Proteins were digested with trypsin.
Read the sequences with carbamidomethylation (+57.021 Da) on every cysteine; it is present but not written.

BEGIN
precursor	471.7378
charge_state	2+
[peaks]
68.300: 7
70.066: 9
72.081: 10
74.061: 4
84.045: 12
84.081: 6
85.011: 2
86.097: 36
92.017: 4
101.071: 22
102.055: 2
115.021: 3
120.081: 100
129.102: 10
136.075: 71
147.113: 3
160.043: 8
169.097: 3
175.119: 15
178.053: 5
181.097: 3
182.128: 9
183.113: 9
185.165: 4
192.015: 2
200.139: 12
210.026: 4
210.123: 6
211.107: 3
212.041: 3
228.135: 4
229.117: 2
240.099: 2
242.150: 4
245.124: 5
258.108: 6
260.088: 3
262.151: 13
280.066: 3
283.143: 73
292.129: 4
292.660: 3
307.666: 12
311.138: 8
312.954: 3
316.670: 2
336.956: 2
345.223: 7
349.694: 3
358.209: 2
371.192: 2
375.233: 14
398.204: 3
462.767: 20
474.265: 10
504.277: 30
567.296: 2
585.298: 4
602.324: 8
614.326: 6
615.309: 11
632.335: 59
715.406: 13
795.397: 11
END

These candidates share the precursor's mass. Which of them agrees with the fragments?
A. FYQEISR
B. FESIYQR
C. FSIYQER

FYQEISR (A). b and y ions matched in the spectrum: 9 for A, 3 for B and 3 for C.

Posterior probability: 0.99
Identified fragments:
m/z 84.05: immonium E-H2O
m/z 86.10: immonium L/I
m/z 101.07: immonium Q
m/z 102.06: immonium E
m/z 120.08: immonium F
m/z 136.08: immonium Y
m/z 175.12: y1
m/z 240.10: QE-H2O internal
m/z 245.12: y2-NH3
m/z 258.11: QE internal
m/z 262.15: y2
m/z 283.14: a2
m/z 292.13: YQ internal
m/z 307.67: y5-H2O^2+
m/z 311.14: b2
m/z 316.67: y5^2+
m/z 358.21: y3-NH3
m/z 371.19: QEI internal
m/z 375.23: y3
m/z 398.20: y6^2+
m/z 504.28: y4
m/z 614.33: y5-H2O
m/z 615.31: y5-NH3
m/z 632.34: y5
m/z 795.40: y6